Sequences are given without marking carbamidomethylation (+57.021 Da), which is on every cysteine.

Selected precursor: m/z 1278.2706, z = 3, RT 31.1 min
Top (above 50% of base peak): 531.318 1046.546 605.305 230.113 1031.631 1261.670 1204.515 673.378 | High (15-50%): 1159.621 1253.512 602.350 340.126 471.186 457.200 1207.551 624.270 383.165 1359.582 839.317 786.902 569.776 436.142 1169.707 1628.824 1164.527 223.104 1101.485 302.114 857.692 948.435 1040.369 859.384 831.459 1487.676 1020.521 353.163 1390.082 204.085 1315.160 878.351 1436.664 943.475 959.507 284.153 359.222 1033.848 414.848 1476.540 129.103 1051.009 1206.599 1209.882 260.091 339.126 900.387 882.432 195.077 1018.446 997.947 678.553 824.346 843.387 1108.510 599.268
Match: GTNQPFDVSAFNASYSDSGLFGFYTISQSAAAGDVIK [high, 90%]
PTMs: none
Monoisotopic mass: 3831.7904 Da
Bonds covered: 10 of 36
Residues the ladder does not order: G1-V8, S9-F11, N12-S14, Y15-T25, S29-A30, G33-K37
Fragment assignments: y1-H2O = 129.103, int SAA = 230.113, b4-H2O = 383.165, y5 = 531.318, y6 = 602.350, y7 = 673.378, y9 = 831.459, b8 = 859.384, y10 = 959.507, y11 = 1046.546, y12 = 1159.621, b11 = 1164.527, b14 = 1436.664

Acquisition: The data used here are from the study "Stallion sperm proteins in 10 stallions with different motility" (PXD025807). Sample source (organism): Equus caballus. enzyme=trypsin. The fragmentation method was CID.